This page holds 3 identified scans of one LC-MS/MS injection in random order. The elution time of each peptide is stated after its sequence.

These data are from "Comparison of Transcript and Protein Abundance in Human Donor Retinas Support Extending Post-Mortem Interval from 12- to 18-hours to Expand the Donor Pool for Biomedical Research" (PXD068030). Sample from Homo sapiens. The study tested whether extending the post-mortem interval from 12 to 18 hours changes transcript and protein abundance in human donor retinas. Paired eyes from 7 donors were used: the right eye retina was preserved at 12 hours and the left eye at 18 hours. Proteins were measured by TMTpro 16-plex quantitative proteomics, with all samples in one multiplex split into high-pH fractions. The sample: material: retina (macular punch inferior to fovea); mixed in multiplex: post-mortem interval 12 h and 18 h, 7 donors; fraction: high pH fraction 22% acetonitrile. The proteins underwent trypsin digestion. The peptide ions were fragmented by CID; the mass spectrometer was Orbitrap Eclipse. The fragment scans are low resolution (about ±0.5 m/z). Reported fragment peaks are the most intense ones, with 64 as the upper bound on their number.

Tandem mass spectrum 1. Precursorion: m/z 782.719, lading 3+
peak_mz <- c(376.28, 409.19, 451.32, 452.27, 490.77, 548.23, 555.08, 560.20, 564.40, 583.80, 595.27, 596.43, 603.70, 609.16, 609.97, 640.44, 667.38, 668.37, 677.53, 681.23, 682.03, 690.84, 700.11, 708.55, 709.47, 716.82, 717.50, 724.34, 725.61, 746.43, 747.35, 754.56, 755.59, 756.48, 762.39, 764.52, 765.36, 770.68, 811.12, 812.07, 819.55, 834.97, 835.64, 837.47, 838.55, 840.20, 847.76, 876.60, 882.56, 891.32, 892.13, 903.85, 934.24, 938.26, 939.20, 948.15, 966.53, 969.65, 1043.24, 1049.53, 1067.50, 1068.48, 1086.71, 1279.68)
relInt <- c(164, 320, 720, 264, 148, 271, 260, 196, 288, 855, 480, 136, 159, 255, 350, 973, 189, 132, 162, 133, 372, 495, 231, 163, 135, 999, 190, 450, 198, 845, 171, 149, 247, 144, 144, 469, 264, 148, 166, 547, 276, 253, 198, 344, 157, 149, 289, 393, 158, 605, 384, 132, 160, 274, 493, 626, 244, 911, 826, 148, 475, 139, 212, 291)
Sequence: [TMTpro]-APSSDFADAITELEDAFSR [almost certain]
Assignments:
409.19	y3
595.27	y5
724.34	y6
837.47	y7
966.53	y8
1067.50	y9
376.28	b1
560.20	b3
762.39	b5
583.80	b9²⁺
1279.68	b10
640.44	b10²⁺
690.84	b11²⁺
755.59	b12²⁺
812.07	b13²⁺
876.60	b14²⁺
934.24	b15²⁺
969.65	b16²⁺
1043.24	b17²⁺
1086.71	b18²⁺
1049.53	y9-H2O
682.03	b11-H2O²⁺
746.43	b12-H2O²⁺
596.43	y5 iso1
838.55	y7 iso1
1068.48	y9 iso1
tR = 115.2 min

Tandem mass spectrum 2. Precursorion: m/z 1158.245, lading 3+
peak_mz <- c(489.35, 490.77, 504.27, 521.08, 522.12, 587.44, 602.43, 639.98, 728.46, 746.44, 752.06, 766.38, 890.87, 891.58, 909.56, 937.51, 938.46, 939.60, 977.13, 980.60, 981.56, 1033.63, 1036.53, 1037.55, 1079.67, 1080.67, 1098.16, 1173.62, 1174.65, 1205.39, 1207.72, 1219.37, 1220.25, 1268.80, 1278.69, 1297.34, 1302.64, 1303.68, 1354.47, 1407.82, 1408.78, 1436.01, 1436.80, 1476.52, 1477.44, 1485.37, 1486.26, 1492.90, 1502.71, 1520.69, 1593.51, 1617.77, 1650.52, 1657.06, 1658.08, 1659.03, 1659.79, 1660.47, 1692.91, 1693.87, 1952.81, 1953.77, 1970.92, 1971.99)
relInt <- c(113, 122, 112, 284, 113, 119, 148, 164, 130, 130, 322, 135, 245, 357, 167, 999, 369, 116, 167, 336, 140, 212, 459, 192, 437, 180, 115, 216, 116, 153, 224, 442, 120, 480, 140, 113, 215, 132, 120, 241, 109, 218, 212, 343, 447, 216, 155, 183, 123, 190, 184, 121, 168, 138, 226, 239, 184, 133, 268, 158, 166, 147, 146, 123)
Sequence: [TMTpro]-ALLGSYAVQAELGDYDAEEHVGNYVSELR [almost certain]
Assignments:
504.27	y4
766.38	y6
937.51	y8
1036.53	y9
1173.62	y10
587.44	y10²⁺
1302.64	y11
1502.71	y13
752.06	y13²⁺
1617.77	y14
890.87	y15²⁺
1952.81	y17
1033.63	y18²⁺
1098.16	y19²⁺
489.35	b2
602.43	b3
746.44	b5
909.56	b6
980.60	b7
490.77	b7²⁺
1079.67	b8
1207.72	b9
1278.69	b10
1692.91	b14
1970.92	b16
1219.37	b20²⁺
1268.80	b21²⁺
1297.34	b22²⁺
1354.47	b23²⁺
1485.37	b25²⁺
1593.51	b27²⁺
728.46	b5-H2O
1476.52	b25-H2O²⁺
977.13	y17²⁺ or b16-H2O²⁺
1407.82	b11 or y25²⁺
1436.01	b24²⁺ or y26²⁺
1492.90	y27²⁺ or a12
938.46	y8 iso1
981.56	b7 iso1
1037.55	y9 iso1
1080.67	b8 iso1
1174.65	y10 iso1
1303.68	y11 iso1
1693.87	b14 iso1
1953.77	y17 iso1
1971.99	b16 iso1
tR = 89.2 min

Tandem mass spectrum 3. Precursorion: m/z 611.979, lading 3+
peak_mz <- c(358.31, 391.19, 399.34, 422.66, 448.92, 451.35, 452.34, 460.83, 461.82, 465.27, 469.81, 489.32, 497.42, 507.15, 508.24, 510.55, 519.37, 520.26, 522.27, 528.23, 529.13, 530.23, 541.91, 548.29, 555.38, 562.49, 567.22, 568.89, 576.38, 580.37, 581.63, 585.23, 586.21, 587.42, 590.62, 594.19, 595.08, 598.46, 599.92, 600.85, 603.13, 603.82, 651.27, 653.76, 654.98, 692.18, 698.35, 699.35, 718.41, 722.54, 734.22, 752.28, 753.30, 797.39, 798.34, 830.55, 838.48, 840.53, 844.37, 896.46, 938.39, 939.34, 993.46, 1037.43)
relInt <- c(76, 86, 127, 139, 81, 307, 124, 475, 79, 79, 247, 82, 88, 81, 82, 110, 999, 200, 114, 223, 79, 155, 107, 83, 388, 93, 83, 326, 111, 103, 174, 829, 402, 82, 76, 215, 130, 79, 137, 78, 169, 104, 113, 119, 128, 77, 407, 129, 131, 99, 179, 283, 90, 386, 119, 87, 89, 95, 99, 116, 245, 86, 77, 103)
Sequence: [TMTpro]-DCGATWVVLGHSER [almost certain]
Assignments:
391.19	y3
528.23	y4
585.23	y5
698.35	y6
797.39	y7
399.34	y7²⁺
896.46	y8
448.92	y8²⁺
541.91	y9²⁺
651.27	b4
752.28	b5
938.39	b6
1037.43	b7
519.37	b7²⁺
568.89	b8²⁺
653.76	b10²⁺
722.54	b11²⁺
830.55	b13²⁺
567.22	y5-H2O
529.13	y4 iso1
586.21	y5 iso1
699.35	y6 iso1
753.30	b5 iso1
798.34	y7 iso1
939.34	b6 iso1
tR = 64.7 min